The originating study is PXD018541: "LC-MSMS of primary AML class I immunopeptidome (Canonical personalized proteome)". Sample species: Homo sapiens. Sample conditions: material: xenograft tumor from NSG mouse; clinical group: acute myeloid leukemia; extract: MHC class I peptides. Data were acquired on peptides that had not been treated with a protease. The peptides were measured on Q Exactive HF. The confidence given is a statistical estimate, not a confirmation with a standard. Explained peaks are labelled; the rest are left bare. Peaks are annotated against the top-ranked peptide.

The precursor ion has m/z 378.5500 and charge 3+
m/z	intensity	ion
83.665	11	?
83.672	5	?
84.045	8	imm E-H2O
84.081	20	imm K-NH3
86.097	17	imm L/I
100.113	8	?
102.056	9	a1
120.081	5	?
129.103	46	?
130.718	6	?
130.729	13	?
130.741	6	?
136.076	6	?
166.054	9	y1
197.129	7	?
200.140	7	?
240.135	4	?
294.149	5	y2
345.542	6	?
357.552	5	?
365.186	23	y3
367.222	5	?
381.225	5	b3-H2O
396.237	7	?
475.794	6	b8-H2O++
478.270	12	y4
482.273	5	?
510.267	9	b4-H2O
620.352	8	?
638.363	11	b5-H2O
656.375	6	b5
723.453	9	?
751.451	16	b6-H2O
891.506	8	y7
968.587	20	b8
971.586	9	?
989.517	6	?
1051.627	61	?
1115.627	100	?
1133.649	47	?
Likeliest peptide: EIREKLAKM[+15.9949]
Probability correct: 99%
Not ruled out: none close
Elemental formula: C48H88N14O15S
Monoisotopic mass: 1132.6274 Da
Precursor mass error: +0.7 ppm
Explained intensity: 32%
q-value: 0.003
Taxon: Homo sapiens
Order not fixed by the main ion series: E1-I2, R3-K5